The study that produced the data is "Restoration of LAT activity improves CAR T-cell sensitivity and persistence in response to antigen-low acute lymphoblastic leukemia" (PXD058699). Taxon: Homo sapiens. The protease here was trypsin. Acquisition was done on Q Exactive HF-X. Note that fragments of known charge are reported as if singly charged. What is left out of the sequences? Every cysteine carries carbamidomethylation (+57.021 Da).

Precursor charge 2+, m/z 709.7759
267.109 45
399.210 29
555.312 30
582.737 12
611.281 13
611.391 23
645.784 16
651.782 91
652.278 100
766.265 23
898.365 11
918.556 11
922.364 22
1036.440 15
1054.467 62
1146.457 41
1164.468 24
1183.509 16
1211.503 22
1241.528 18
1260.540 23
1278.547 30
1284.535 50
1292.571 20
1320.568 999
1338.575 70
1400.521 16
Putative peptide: HES[Phospho]EEGDSHRR [good]; HESEEGDS[Phospho]HRR [speculative]
Modified residues: phosphorylation on S3 | Molecular formula: C51H80N21O25P | Mass error: +0.0 ppm | Bonds covered: 2 of 10 | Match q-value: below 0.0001 | Protein's organism: Homo sapiens | Observed mass: 1417.537 Da
Fragment matches for the leading candidate:
555.312,y(4)
267.109,b(2)
1054.467,y(9)-H3PO4
1183.509,y(10)-H3PO4
766.265,b(7)-H3PO4
1146.457,b(10)-H3PO4